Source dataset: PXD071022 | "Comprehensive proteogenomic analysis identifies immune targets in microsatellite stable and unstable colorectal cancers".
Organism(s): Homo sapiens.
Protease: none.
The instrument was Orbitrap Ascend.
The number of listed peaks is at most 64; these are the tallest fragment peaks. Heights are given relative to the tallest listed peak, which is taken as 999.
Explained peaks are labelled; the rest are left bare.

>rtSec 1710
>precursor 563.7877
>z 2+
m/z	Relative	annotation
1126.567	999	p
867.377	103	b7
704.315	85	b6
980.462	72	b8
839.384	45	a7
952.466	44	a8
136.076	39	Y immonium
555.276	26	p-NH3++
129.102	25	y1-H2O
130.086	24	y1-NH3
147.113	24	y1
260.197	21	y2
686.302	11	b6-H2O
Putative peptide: RSMNSQYLK
Chance of being right: 90%
Close rivals: n/a
Modified residues: none
Formula: C47H79N15O15S
Matched intensity: 100%
Backbone bonds with an ion: 3 of 8
Protein: Lysosomal protective protein (CTSA, P10619)
Location: 375-383
Order taken from the database: R1-Q6